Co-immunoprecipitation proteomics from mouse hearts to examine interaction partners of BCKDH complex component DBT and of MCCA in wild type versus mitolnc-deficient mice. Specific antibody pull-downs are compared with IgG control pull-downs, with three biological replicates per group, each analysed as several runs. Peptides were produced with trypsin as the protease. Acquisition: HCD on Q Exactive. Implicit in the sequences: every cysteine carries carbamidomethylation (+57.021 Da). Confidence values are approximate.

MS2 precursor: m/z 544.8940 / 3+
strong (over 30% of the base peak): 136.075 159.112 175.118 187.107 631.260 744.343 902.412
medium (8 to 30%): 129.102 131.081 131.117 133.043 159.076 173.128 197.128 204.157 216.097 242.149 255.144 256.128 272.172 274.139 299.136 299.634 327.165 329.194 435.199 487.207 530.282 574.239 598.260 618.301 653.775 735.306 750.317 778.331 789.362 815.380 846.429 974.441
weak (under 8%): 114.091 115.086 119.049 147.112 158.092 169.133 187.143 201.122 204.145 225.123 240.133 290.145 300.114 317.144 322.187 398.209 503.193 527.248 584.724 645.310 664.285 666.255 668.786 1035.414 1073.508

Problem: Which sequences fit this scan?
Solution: YYRDPCCCRPVS (99%)

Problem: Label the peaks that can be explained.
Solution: Imm-C(cam) 133.043, Imm-Y 136.075, y2-H2O 187.107, a2 299.136, b4++ 299.634, internal YRD 435.199, b4 598.260, y5 618.301, y10++ 653.775, b9++ 666.255, y11++ 735.306, y6 778.331, y8 1035.414